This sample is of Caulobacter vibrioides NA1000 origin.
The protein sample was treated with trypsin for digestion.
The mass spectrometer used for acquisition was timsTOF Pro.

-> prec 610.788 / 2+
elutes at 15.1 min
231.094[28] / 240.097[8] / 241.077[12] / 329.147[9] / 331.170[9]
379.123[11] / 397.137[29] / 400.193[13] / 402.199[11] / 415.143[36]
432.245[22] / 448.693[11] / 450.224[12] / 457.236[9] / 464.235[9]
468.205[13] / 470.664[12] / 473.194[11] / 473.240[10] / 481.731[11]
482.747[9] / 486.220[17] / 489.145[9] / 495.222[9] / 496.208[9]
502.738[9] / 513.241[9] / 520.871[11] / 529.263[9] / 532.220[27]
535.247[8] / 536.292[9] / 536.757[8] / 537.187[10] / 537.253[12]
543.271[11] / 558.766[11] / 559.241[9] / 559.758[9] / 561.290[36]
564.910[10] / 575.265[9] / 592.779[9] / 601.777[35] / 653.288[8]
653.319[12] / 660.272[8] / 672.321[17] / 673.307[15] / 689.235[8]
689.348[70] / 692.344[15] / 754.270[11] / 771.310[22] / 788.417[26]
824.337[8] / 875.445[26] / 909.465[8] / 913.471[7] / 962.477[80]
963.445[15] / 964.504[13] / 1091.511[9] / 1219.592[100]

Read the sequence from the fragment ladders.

Precursor at m/z 610.788 and 2+, hence neutral mass 1219.561 Da.

y series, read from the C-terminus, starting from water plus a proton (19.018):
y(n) 432.245: +413.227 = a gap of unknown composition
y(n) 561.290: +129.045 = E
y(n) 689.348: +128.058 = Q
y(n) 788.417: +99.069 = V
y(n) 875.445: +87.028 = S
y(n) 962.477: +87.032 = S
y(n) 1091.511: +129.034 = E
Remaining mass between the last y ion and MH+: 129.06 = E

b series read N-terminus first; origin at a proton (1.007):
b(n) 532.220: +531.213 = a gap of unknown composition
b(n) 660.272: +128.052 = Q

These steps get as far as EESSVQE[gap 413.227], leaving the gaps open.

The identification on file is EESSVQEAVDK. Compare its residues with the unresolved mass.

AVDK weighs 413.227, for the gap of 413.227.
Total: 1219.557 Da calculated, 1219.561 Da from the precursor.

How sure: very high, 99%
Interpreted peaks:
y9: 962.477
y6: 689.348
b4-H2O: 415.143
y5: 561.290
prec-H2O++: 601.777
a2: 231.094
b5: 532.220
y8: 875.445
y7: 788.417
b7-H2O: 771.310
y4: 432.245
y6-NH3: 672.321
y10-H2O++: 537.253
y5-H2O: 543.271
int. SSVQ: 402.199
int. QEA: 329.147
y10: 1091.511
b6: 660.272